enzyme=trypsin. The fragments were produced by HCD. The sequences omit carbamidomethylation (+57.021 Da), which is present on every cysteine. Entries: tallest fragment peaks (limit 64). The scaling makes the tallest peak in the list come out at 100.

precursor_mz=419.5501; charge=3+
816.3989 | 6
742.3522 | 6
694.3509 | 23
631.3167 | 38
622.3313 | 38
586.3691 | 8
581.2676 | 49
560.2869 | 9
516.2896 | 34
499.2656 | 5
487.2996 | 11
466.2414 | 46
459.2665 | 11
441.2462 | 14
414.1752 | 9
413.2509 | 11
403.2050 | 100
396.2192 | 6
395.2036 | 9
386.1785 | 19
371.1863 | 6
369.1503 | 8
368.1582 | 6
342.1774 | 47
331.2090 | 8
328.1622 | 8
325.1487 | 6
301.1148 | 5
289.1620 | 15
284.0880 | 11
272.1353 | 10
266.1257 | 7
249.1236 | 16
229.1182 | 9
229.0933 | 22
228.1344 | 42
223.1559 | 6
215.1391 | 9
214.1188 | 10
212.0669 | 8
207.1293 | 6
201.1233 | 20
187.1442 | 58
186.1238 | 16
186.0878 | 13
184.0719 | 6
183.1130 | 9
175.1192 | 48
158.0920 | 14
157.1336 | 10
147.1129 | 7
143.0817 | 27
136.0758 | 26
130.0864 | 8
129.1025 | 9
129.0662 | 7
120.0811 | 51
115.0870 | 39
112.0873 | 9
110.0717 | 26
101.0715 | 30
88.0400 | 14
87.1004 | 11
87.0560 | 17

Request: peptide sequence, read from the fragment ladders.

The precursor at m/z 419.5501, charge 3+, has a neutral mass of 1255.628 Da.

The y ions, taken from the C-terminus, build up from water plus a proton (19.018):
y1 175.1192: +156.1014 = R
y2 289.1620: +114.0428 = N
y3 403.2050: +114.0430 = N
y4 516.2896: +113.0846 = L/I
y5 631.3167: +115.0271 = D
y7 816.3989: +185.0822 = perhaps A + N, or G + Q (order unknown)
Step from the last y ion to MH+: 440.24 = a gap (residues unknown)

b ladder, read from the N-terminal end, beginning with a proton (1.007):
b2 228.1344: +227.1271 = perhaps A + R, or L/I + N, or Q + V (order unknown)
b3 342.1774: +114.0430 = N
b4 441.2462: +99.0688 = V

Together the steps give {227.1271}NV{185.0822}DLNNR, with each open stretch written as its mass. L stands for leucine or isoleucine, which have the same mass.

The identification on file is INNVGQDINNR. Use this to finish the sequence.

The gap of 227.1271 is IN, calculated 227.127.
The gap of 185.0822 is GQ, calculated 185.080.
Total: 1255.627 Da calculated, 1255.628 Da from the precursor.

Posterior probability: 99%
Peak labels:
87.06 immonium N
88.04 immonium D
101.07 immonium Q
112.09 immonium R-NH3
158.09 y1-NH3
175.12 y1
228.13 b2
272.14 y2-NH3
289.16 y2
301.11 int GQD
325.15 b3-NH3
328.16 int NNV
342.18 b3
371.19 y6-H2O++
386.18 y3-NH3
403.21 y3
413.25 a4
441.25 b4
499.27 y4-NH3
516.29 y4
631.32 y5
742.35 y6-NH3
816.40 y7
Probably mixed in: AALDAGYR, 2+, precursor 418.72. Ions: b2 143.08, y3 395.20, y4 466.24, y5 581.27, y6 694.35